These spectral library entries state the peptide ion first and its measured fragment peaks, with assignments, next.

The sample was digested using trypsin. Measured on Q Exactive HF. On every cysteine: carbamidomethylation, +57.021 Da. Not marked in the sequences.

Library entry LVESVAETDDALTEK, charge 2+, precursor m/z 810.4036
185.164 100 a2
213.160 78 b2
298.138 18
377.203 36 y3
411.224 19 b4-18
561.325 22 y5
792.380 20
892.428 43 y8
1021.460 16 y9
1092.501 63 y10
1278.598 20 y12
Est. probability: 0.99

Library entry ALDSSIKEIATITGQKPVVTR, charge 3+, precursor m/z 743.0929
157.133 31 a2
169.133 10 int(PV-28)
175.118 13 y1
185.128 21 b2
186.087 10 int(GQ)
187.143 3 int(TI-28)
197.128 13 int(PV)
201.123 3 int(SI)
215.139 23 int(TI)
229.117 4 int(LD)
240.134 6
243.133 16 int(EI)
268.167 3
272.089 3
276.165 3 y2
287.134 5 int(TGQ)
297.154 3
300.154 12 b3
304.160 3
332.124 3
349.150 13
372.176 6
375.233 4 y3
387.184 3 b4
456.208 10 b5-18
474.220 4 b5
478.207 5
493.292 13 y9(2+)
516.313 4
543.310 4
569.294 9 b6-18
571.355 100 y5
571.442 5
587.305 4 b6
629.396 4
638.375 5
659.369 4
674.328 4
681.716 5 y19(3+)
699.449 18 y6
705.359 5
719.733 3
756.942 4 y14(2+)
757.442 11
820.984 15 y15(2+)
827.502 5 y7
844.437 18 b8
884.529 35 y8
887.484 11
927.484 4
957.517 5 b9
985.576 43 y9
1002.505 13
1022.071 4 y19(2+)
1022.566 13
1098.667 11 y10
1111.598 8 b11-18
1115.588 5
1129.614 10 b11
1130.599 5
1199.713 4 y11
1225.681 4
1244.633 18
1270.736 13 y12
Est. probability: 0.99

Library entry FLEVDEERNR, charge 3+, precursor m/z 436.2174
159.113 15
169.097 4
175.119 20 y1
183.113 13
185.165 3
187.108 4
201.123 21
207.114 3
211.108 6
215.139 14 int(LE-28)
218.149 3
223.135 12 y3(2+)
233.165 50 a2
243.134 15 int(LE)
258.110 4
261.160 7 b2
287.656 12 y4(2+)
289.162 5 y2
343.172 4 y5-18(2+)
352.178 39 y5(2+)
402.246 7
409.690 8 y6(2+)
422.240 4
459.226 43 y7(2+)
514.742 36 y8-18(2+)
515.329 5
523.747 100 y8(2+)
557.279 6 y4-17
580.289 53 y9(2+)
632.350 5
656.336 5
686.316 15 y5-17
729.429 5
758.332 5
801.347 17 y6-17
900.414 5 y7-17
Est. probability: 0.99